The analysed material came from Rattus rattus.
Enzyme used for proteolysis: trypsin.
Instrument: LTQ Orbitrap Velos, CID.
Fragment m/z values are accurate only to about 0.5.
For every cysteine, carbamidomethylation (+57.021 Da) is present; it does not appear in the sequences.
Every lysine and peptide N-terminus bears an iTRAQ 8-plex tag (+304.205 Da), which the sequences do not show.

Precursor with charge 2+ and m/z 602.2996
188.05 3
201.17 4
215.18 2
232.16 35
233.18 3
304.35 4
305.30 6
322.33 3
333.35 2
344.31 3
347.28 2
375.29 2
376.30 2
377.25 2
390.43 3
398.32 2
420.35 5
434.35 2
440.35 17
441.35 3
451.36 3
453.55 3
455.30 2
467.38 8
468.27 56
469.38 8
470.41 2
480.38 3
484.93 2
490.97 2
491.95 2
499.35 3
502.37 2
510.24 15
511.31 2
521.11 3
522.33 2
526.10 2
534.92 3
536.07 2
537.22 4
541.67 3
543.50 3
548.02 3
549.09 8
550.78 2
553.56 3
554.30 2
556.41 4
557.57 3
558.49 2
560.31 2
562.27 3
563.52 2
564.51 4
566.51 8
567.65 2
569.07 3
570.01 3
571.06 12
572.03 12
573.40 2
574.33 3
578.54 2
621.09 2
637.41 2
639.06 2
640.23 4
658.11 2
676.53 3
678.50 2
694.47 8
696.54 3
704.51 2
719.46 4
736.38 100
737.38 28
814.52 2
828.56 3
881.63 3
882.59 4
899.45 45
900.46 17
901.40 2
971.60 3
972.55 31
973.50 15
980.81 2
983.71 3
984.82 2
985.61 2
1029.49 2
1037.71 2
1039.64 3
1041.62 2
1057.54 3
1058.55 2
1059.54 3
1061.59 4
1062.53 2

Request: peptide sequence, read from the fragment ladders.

A precursor at m/z 602.2996 with charge 2+ means a neutral mass of 1202.585 Da.

For the y series, read from the C-terminus and start from water plus a proton (19.018):
y2 232.16: +213.14 = tentatively G + R, or N + V, order unknown
y3 347.28: +115.12 = D
y4 510.24: +162.96 = Y
y6 736.38: +226.14 = tentatively E + P, or L/I + L/I, order unknown
Last y ion to MH+: 467.21 = Y with the terminal +304.21

b series | from N-terminus | start H+ (1.007):
b1 468.27: +467.26 = Y with the terminal +304.21
b3 694.47: +226.20 = tentatively E + P, or L/I + L/I, order unknown
b5 972.55: +278.08 = tentatively D + Y, or F + M, or M + M(+15.99), order unknown
b6 1029.49: +56.94 = G
Mass difference, last b ion to MH+ minus H2O: 156.09 = R

The steps fix Y{226.20}YDGR, where a mass stands for residues that they leave open.

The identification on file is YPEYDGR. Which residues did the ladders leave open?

The gap of 226.20 is PE, calculated 226.095.
Total: 1202.587 Da calculated, 1202.585 Da from the precursor.

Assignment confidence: very high
Assigned peaks:
736.38	y6
468.27	b1
232.16	y2
972.55	b5
737.38	y6 13C
440.35	a1
973.50	b5 13C
510.24	y4
469.38	b1 13C
694.47	b3
347.28	y3
215.18	y2-NH3
511.31	y4 13C
1029.49	b6